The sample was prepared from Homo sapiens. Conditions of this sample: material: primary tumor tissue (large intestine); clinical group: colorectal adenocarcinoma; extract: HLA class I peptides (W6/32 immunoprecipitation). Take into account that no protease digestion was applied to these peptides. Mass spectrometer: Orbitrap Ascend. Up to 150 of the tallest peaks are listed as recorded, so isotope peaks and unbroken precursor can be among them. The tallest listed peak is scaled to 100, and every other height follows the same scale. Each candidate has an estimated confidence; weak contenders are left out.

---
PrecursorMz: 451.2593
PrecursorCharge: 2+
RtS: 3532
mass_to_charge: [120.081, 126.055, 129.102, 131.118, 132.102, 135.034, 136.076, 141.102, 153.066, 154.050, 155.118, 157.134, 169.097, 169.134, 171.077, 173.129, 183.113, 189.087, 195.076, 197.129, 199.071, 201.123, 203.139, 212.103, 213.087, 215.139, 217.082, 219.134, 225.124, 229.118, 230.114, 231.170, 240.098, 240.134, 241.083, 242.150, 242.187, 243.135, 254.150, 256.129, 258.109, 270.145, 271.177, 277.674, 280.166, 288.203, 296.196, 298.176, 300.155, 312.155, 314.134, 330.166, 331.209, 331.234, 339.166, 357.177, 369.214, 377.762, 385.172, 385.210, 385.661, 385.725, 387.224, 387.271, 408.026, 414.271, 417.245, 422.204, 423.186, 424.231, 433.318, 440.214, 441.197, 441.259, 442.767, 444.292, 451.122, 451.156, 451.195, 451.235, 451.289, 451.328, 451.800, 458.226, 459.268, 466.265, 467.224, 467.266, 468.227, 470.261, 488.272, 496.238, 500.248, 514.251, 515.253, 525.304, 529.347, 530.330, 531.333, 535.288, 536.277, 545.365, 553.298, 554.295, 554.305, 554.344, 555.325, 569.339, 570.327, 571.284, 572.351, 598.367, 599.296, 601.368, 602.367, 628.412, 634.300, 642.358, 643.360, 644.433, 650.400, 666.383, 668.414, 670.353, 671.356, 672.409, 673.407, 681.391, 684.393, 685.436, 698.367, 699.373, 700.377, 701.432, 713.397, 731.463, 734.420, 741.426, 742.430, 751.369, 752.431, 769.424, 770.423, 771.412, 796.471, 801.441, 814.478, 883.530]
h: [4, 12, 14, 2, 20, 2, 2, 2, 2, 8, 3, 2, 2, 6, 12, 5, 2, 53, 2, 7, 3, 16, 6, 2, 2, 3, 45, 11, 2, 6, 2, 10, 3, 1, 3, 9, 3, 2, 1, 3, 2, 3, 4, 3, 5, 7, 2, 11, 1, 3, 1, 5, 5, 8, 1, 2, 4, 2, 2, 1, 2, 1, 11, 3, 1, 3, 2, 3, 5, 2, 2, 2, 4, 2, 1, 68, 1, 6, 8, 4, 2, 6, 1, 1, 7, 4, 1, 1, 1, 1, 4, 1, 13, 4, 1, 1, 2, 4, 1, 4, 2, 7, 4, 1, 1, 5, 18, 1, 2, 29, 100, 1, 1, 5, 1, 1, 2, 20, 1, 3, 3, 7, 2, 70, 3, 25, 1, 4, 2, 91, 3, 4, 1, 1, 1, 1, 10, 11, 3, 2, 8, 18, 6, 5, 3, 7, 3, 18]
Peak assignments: y1+ 132.102 | a2+ 189.087 | b2-H2O+ 199.071 | int(EI-CO) 215.139 | b2+ 217.082 | int(EI-H2O) 225.124 | int(IQ) 242.150 | int(EI) 243.135 | y2-NH3+ 271.177 | y2+ 288.203 | b3-H2O+ 312.155 | b3+ 330.166 | y3+ 387.271 | b4-H2O+ 440.214 | b4-NH3+ 441.197 | int(QGVR) 441.259 | y4+ 444.292 | b4+ 458.226 | y5-NH3+ 555.325 | y5+ 572.351 | y6-NH3+ 668.414 | y6+ 685.436 | y7-H2O+ 796.471 | y7+ 814.478
Rank 1: SEIQGVRL (firm)
Backbone bonds with an ion: 7 of 7; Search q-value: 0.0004; Protein match: [F-actin]-monooxygenase MICAL2 (MICAL2, O94851); Position in protein: 1823-1830; Organism: Homo sapiens; Neutral mass: 900.504 Da